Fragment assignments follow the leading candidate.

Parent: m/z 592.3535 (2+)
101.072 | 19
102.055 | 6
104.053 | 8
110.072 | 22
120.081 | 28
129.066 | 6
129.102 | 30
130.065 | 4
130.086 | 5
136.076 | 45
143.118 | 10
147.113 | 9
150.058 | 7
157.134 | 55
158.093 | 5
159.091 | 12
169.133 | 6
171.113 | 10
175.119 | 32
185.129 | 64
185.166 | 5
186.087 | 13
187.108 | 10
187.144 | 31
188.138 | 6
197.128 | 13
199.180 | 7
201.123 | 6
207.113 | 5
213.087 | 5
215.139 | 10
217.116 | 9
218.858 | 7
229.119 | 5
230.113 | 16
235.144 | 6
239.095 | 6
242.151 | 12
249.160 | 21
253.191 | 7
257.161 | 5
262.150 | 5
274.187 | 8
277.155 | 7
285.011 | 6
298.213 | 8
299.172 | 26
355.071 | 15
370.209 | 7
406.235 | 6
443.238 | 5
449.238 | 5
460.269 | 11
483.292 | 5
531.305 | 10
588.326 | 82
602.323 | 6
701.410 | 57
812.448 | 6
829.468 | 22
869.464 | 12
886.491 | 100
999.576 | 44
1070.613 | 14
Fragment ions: 101.072 -> imm. Q | 129.066 -> internal-GA | 143.118 -> internal-LG-CO | 157.134 -> a2 | 158.093 -> y1-NH3 | 159.091 -> imm. W | 171.113 -> internal-LG | 175.119 -> y1 | 185.129 -> b2 | 186.087 -> internal-GQ | 242.151 -> internal-QL | 257.161 -> y2-NH3 | 274.187 -> y2 | 298.213 -> b3 | 299.172 -> internal-LGQ | 370.209 -> internal-ALGQ | 443.238 -> y3-NH3 | 460.269 -> y3 | 483.292 -> b5 | 531.305 -> y4 | 588.326 -> y5 | 701.410 -> y6 | 812.448 -> y7-NH3 | 829.468 -> y7 | 869.464 -> y8-NH3 | 886.491 -> y8 | 999.576 -> y9 | 1070.613 -> y10
Peptide candidates:
#1 LALGQLGAWVR (confidence 0.99)
Elemental formula: C55H90N16O13
Calculated monoisotopic mass: 1182.6873 Da
Mass error: +4.3 ppm
Backbone bonds with an ion: 10 of 10
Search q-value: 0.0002
Order not shown by the fragments: none

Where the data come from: The protease used was trypsin. The measurements were made on Q Exactive.